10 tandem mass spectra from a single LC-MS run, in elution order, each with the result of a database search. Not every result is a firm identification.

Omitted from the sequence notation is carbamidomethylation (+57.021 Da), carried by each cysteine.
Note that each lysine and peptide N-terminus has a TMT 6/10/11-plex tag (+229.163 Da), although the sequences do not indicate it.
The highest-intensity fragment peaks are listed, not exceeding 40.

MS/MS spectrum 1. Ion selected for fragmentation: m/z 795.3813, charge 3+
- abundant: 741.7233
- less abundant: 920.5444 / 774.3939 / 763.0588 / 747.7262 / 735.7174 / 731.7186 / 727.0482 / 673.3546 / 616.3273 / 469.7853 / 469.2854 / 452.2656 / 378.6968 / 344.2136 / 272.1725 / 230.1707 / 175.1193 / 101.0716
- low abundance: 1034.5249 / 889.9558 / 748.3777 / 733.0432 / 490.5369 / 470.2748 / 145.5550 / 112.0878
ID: NTGNGTQSSM(+15.99)GS(+79.97)PLTRPTPR
Confidence: likely, 65%
Alternative assignments: NTGNGTQS(+79.97)SM(+15.99)GSPLTRPTPR - long shot, 10%; NTGNGTQSS(+79.97)M(+15.99)GSPLTRPTPR - long shot, 10%; another sequence or form - long shot, 15%
Localization is not certain.
Annotated peaks (first sequence):
175.12	y1
272.17	y2
470.27	y4
469.29	y8 2+
344.21	b1
616.33	b4
673.35	b5
774.39	b6
452.27	y4-H2O
920.54	y8-NH3
101.07	immonium Q
112.09	immonium R-NH3
230.17	cleaved tag

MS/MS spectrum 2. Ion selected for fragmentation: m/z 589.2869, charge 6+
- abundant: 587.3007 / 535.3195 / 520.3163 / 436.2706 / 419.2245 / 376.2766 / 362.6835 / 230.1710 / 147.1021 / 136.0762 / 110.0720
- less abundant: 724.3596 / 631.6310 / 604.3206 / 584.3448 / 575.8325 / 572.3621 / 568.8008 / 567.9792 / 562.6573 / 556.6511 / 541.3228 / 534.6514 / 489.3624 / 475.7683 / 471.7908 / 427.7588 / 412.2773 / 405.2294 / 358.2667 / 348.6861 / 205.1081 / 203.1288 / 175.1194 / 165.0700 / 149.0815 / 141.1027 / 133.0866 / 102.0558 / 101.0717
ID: NGADHLLADAY(+79.97)SGHDGSPEM(+15.99)QPAPQNKR
Confidence: likely, 65%
Alternative assignments: NGADHLLADAYSGHDGS(+79.97)PEM(+15.99)QPAPQNKR - long shot, 15%; NGADHLLADAYS(+79.97)GHDGSPEM(+15.99)QPAPQNKR - long shot, 5%
Localization is not certain.
Annotated peaks (first sequence):
175.12	y1
436.27	y5 2+
471.79	y6 2+
520.32	y7 2+
584.34	y8 2+
587.30	b4
724.36	b5
362.68	b5 2+
419.22	b6 2+
475.77	b7 2+
568.80	b9 2+
604.32	b10 2+
427.76	y5-NH3 2+
575.83	y8-NH3 2+
101.07	immonium Q
102.06	immonium E
110.07	immonium H
136.08	immonium Y
230.17	cleaved tag

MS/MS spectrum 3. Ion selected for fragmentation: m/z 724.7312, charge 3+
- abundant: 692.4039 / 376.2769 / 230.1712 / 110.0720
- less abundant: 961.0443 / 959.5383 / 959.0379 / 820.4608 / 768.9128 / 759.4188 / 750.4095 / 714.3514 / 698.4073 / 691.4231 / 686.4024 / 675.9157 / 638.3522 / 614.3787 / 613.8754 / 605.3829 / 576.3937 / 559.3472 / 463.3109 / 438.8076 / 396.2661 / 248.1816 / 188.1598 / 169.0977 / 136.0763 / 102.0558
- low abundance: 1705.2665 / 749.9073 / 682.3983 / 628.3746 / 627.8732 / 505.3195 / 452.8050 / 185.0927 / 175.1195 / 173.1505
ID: KFGISGS(+79.97)HEDLSK
Confidence: toss-up, 60%
Alternative assignments: KFGIS(+79.97)GSHEDLSK - toss-up, 40%
Localization is not certain.
Annotated peaks (first sequence):
376.28	y1
463.31	y2
576.39	y3
691.42	y4
820.46	y5
396.27	b3 2+
452.81	b4 2+
559.35	b7-H3PO4 2+
627.87	b8-H3PO4 2+
692.40	b9-H3PO4 2+
749.91	b10-H3PO4 2+
102.06	immonium E
110.07	immonium H
230.17	cleaved tag
628.37	b8-H3PO4 2+ 13C

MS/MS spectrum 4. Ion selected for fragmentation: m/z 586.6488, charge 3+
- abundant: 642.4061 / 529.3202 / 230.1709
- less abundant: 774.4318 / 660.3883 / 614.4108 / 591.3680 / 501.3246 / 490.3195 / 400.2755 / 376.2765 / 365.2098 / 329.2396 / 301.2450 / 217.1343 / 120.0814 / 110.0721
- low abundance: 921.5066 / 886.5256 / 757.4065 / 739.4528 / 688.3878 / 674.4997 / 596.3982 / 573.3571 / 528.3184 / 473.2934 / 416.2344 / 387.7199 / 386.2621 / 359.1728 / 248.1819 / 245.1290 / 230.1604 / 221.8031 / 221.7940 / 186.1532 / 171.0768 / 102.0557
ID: VAEIPFNS(+79.97)TNK
Confidence: near certain, 98%
Error: +4.5 ppm
Intensity explained: 89%
Annotated peaks:
376.28	y1
490.32	y2
591.37	y3
329.24	b1
400.28	b2
529.32	b3
642.41	b4
739.45	b5
886.53	b6
473.29	y2-NH3
573.36	y3-H2O
660.39	y4-H3PO4
774.43	y5-H3PO4
387.72	y5-H3PO4 2+
921.51	y6-H3PO4
301.25	a1
501.32	a3
614.41	a4
217.13	int(PF-CO)
245.13	int(PF)
359.17	int(PFN)
102.06	immonium E
120.08	immonium F
230.17	cleaved tag

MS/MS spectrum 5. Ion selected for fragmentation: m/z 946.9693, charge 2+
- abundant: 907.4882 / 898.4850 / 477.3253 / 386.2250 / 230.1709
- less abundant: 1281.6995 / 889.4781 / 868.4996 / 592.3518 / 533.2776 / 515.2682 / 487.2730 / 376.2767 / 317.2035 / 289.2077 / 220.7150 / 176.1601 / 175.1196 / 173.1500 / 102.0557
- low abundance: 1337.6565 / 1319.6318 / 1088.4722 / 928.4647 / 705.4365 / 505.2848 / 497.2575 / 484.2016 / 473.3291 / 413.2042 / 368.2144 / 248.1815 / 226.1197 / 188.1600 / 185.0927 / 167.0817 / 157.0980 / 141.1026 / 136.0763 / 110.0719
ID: SS(+79.97)EPSIDYLDTK
Confidence: likely, 65%
Alternative assignments: SSEPS(+79.97)IDYLDTK - long shot, 30%
Localization is not certain.
Annotated peaks (first sequence):
376.28	y1
477.33	y2
592.35	y3
705.44	y4
868.50	y5
317.20	b1
484.20	b2
386.23	b2-H3PO4
515.27	b3-H3PO4
289.21	a1
413.20	int(PSID)
102.06	immonium E
136.08	immonium Y
230.17	cleaved tag

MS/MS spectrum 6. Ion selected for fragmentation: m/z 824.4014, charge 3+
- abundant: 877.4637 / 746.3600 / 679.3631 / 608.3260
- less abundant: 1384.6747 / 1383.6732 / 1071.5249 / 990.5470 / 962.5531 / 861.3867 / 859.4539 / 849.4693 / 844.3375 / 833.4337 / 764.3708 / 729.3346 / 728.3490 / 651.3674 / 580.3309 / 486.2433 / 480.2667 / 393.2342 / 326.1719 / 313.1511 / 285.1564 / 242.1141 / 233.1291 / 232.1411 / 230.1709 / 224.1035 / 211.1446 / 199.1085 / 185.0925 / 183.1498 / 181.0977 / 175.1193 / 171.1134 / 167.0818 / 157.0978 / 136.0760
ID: YSQAPTLPSGAPLDPYGAGS(+79.97)GR
Confidence: near certain, 99%
Error: +3.7 ppm
Intensity explained: 92%
Annotated peaks:
175.12	y1
232.14	y2
844.34	y8
393.23	b1
480.27	b2
608.33	b3
679.36	b4
877.46	b6
990.55	b7
486.24	y6-H3PO4
746.36	y8-H3PO4
861.39	y9-H3PO4
1071.52	y11-H3PO4
1383.67	y15-H3PO4
859.45	b6-H2O
580.33	a3
651.37	a4
849.47	a6
962.55	a7
157.10	int(PS-CO)
167.08	int(PS-H2O)
171.11	int(PT-CO)
181.10	int(PT-H2O)
183.15	int(LP-CO)
185.09	int(PS)
199.11	int(PT)
211.14	int(LP)
224.10	int(PSG-H2O)
242.11	int(PSG)
313.15	int(PSGA)
326.17	int(PLD)
136.08	immonium Y
230.17	cleaved tag
1384.67	y15-H3PO4 13C

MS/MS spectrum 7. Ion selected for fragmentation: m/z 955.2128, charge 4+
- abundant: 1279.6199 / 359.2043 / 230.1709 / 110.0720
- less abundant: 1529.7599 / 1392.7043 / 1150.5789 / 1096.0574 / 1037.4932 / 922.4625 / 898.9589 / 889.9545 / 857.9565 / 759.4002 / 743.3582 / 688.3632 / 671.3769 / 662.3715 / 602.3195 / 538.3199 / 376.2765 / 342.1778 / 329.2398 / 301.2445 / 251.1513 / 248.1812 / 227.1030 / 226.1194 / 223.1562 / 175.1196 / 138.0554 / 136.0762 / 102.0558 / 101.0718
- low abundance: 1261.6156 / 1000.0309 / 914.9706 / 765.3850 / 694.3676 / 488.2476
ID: VM(+15.99)GS(+79.97)PEKSDIYDVGAGQHLELDYASLEPSR
Confidence: very likely, 95%
Alternative assignments: VM(+15.99)GSPEKS(+79.97)DIYDVGAGQHLELDYASLEPSR - long shot, 5%
Localization is not certain.
Error: -2.7 ppm
Intensity explained: 85%
Annotated peaks (first sequence):
175.12	y1
359.20	y3
488.25	y4
688.36	y6
759.40	y7
922.46	y8
1037.49	y9
1150.58	y10
1279.62	y11
1392.70	y12
1529.76	y13
765.39	y13 2+
329.24	b1
743.36	b9 2+
342.18	y3-NH3
1261.62	y11-H2O
602.32	b4-H3PO4
694.37	b9-H3PO4 2+
889.95	b12-H3PO4 2+
1096.06	b17-H3PO4 2+
301.24	a1
223.16	int(HL-CO)
227.10	int(PE)
251.15	int(HL)
101.07	immonium Q
102.06	immonium E
110.07	immonium H
136.08	immonium Y
230.17	cleaved tag

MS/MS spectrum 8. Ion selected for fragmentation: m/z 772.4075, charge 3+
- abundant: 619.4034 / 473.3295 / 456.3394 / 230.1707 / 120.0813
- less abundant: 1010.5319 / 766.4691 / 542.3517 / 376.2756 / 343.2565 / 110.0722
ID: LIYFEDEQPPTLS(+79.97)PK
Confidence: near certain, 98%
Error: +4.4 ppm
Intensity explained: 97%
Annotated peaks:
376.28	y1
473.33	y2
343.26	b1
456.34	b2
619.40	b3
766.47	b4
1010.53	b6
542.35	y3-H3PO4
120.08	immonium F
230.17	cleaved tag

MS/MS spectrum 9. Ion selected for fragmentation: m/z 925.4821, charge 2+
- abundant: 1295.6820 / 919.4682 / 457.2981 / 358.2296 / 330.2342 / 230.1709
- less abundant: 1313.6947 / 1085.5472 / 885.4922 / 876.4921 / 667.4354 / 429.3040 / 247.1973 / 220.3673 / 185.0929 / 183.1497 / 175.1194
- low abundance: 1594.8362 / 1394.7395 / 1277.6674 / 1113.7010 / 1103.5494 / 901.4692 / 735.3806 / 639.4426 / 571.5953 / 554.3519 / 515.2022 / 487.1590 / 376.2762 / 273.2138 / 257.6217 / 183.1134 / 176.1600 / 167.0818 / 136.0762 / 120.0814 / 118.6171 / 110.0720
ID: QVPLPS(+79.97)PSSMSAALR
Confidence: near certain, 99%
Error: +6.7 ppm
Intensity explained: 81%
Annotated peaks:
175.12	y1
735.38	y7
919.47	y9
358.23	b1
457.30	b2
554.35	b3
667.44	b4
1085.55	y11-H3PO4
1295.68	y13-H3PO4
1394.74	y14-H3PO4
330.23	a1
429.30	a2
639.44	a4
876.49	parent-H3PO4 2+
167.08	int(PS-H2O)
185.09	int(PS)
230.17	cleaved tag

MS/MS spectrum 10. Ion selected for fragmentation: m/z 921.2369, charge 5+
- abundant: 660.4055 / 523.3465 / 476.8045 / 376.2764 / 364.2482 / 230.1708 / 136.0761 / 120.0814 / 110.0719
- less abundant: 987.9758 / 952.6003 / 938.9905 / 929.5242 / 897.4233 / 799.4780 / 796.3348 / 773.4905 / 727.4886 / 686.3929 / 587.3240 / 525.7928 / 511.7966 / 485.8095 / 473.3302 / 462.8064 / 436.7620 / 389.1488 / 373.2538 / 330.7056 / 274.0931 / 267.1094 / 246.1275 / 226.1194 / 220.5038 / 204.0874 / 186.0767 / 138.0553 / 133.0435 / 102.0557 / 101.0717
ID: AKS(+79.97)PQPPVEEEDEHFDDTVVCLDTYNCDLHFK
Confidence: toss-up, 60%
Alternative assignments: another sequence or form - toss-up, 40%
Annotated peaks:
376.28	y1
523.35	y2
660.41	y3
330.71	y3 2+
773.49	y4
525.79	b5 2+
987.98	b13 2+
727.49	b3-H3PO4
364.25	b3-H3PO4 2+
952.60	b5-H3PO4
476.80	b5-H3PO4 2+
938.99	b13-H3PO4 2+
226.12	int(PQ)
267.11	int(EH)
389.15	int(CLD)
101.07	immonium Q
102.06	immonium E
110.07	immonium H
120.08	immonium F
133.04	immonium C(cam)
136.08	immonium Y
230.17	cleaved tag

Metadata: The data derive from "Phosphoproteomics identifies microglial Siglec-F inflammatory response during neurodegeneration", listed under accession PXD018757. The sample was prepared from Mus musculus. Phosphoproteomics of mouse models of neurodegeneration (CK-p25, 5XFAD, Tau P301S) in hippocampus and cortex, compared with wild-type or control mice. TMT-multiplexed peptides were enriched for phosphotyrosine, MAPK/CDK substrate motifs or global phosphopeptides. Conditions of this sample: method: TMT labelled, phosphopeptide enrichment, LC-MS/MS. Protease: trypsin. Ions fragmented via HCD.